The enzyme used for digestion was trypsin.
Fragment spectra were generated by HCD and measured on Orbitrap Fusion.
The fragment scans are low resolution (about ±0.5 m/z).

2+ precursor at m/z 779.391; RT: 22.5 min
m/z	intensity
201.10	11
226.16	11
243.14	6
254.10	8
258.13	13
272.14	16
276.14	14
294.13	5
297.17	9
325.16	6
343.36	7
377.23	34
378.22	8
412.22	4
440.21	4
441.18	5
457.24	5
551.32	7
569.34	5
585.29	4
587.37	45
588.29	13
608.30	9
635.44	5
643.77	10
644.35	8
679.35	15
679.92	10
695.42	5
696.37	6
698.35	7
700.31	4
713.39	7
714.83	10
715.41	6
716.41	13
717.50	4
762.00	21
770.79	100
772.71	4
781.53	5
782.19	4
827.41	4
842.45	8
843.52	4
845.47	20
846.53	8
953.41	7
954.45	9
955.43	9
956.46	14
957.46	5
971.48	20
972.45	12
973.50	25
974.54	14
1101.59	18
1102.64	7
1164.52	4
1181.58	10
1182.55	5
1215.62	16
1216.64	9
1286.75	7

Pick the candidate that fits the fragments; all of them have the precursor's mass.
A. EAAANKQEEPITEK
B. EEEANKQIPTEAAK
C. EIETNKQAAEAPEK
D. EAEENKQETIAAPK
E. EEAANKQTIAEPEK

The answer is A.

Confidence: confident
Ion assignments:
mz,ion
276.14,y(2)
377.23,y(3)
587.37,y(5)
716.41,y(6)
845.47,y(7)
973.50,y(8)
1101.59,y(9)
551.32,y(9) 2+
1215.62,y(10)
608.30,y(10) 2+
1286.75,y(11)
643.77,y(11) 2+
679.35,y(12) 2+
714.83,y(13) 2+
201.10,b(2)
272.14,b(3)
457.24,b(5)
585.29,b(6)
713.39,b(7)
842.45,b(8)
971.48,b(9)
1181.58,b(11)
258.13,y(2)-H2O
569.34,y(5)-H2O
698.35,y(6)-H2O
827.41,y(7)-H2O
956.46,y(8)-NH3
254.10,b(3)-H2O
325.16,b(4)-H2O
440.21,b(5)-NH3
695.42,b(7)-H2O
696.37,b(7)-NH3
953.41,b(9)-H2O
954.45,b(9)-NH3
1164.52,b(11)-NH3
770.79,prec-H2O 2+
378.22,y(3) isotope
588.29,y(5) isotope
717.50,y(6) isotope
843.52,b(8) isotope
846.53,y(7) isotope
957.46,y(8)-NH3 isotope
972.45,b(9) isotope
974.54,y(8) isotope
1102.64,y(9) isotope
1182.55,b(11) isotope
1216.64,y(10) isotope